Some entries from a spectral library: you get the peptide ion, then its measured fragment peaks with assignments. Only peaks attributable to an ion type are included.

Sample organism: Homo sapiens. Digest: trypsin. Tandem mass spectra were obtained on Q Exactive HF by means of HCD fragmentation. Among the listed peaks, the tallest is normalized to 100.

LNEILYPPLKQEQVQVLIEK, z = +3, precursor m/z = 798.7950
101.071;7% "Q immonium"
129.102;17% "y1-H2O"
130.087;9% "y1-NH3"
136.076;21% "Y immonium"
147.113;21% "y1"
199.181;5% "internal IL-CO"
200.140;10% "a2"
211.107;17% "b2-NH3"
215.139;8% "internal EI-CO"
226.083;5% "internal NE-H2O"
227.176;9% "internal IL"
228.134;52% "b2"
233.129;6% "internal YP-CO"
243.135;8% "internal EI"
244.093;19% "internal NE"
258.146;9% "y2-H2O"
261.124;6% "internal YP"
276.155;13% "y2"
329.182;6% "a3"
340.150;11% "b3-NH3"
341.220;6% "internal QVL"
356.219;7% "internal EIL"
357.177;75% "b3"
389.241;10% "y3"
436.291;9% "internal PPLK"
442.269;9% "a4"
453.237;13% "b4-NH3"
470.262;22% "b4"
502.327;11% "y4"
583.347;6% "b5"
601.388;5% "y5"
776.458;8% "y13²⁺"
824.986;100% "y14²⁺"
906.519;23% "y15²⁺"
963.061;17% "y16²⁺"
1019.600;8% "y17²⁺"
1020.101;12% "y17²⁺ iso1"
1084.128;6% "y18²⁺"
1213.681;5% "y10"
How sure: 99%

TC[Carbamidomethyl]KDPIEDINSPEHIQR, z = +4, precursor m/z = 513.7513
101.071;50% "Q immonium"
102.055;48% "E immonium"
110.072;60% "H immonium"
175.119;92% "y1"
262.086;24% "b2"
301.634;28% "b5²⁺"
303.177;25% "y2"
390.216;43% "y6²⁺"
433.727;31% "y7²⁺"
487.195;28% "b4-H2O"
490.749;33% "y8²⁺"
505.204;56% "b4"
553.325;40% "y4"
602.258;34% "b5"
604.803;28% "y10²⁺"
669.325;41% "y11²⁺"
779.416;100% "y6"
866.455;38% "y7"
980.485;35% "y8"
How sure: 99%

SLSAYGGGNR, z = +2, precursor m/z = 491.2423
136.076;59% "Y immonium"
158.092;12% "y1-NH3"
173.129;100% "a2"
175.119;58% "y1"
201.123;36% "b2"
270.145;19% "b3-H2O"
289.161;10% "y2"
460.229;37% "y5"
482.731;18% "precursor-NH3²⁺"
623.289;35% "y6"
694.325;18% "y7"
781.358;55% "y8"
How sure: 99%

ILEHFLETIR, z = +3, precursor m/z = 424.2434
102.055;8% "E immonium"
110.072;79% "H immonium"
112.087;9% "R-NH3 immonium"
120.081;61% "F immonium"
158.092;7% "y1-NH3"
175.119;39% "y1"
199.181;34% "a2"
215.140;18% "internal TI"
239.113;5% "internal EH-CO"
243.135;5% "internal LE"
249.097;36% "internal EH-H2O"
257.139;13% "internal HF-CO"
267.108;33% "internal EH"
285.136;18% "internal HF"
288.204;10% "y2"
344.178;6% "internal LET"
362.182;8% "internal LEH-H2O"
380.194;32% "internal LEH"
389.250;29% "y3"
396.165;12% "internal EHF-H2O"
414.178;12% "internal EHF"
458.254;63% "y7²⁺"
493.277;6% "b4"
513.773;18% "y8-H2O²⁺"
518.293;41% "y4"
522.776;11% "y8²⁺"
579.317;23% "y9²⁺"
631.376;70% "y5"
778.444;100% "y6"
How sure: 99%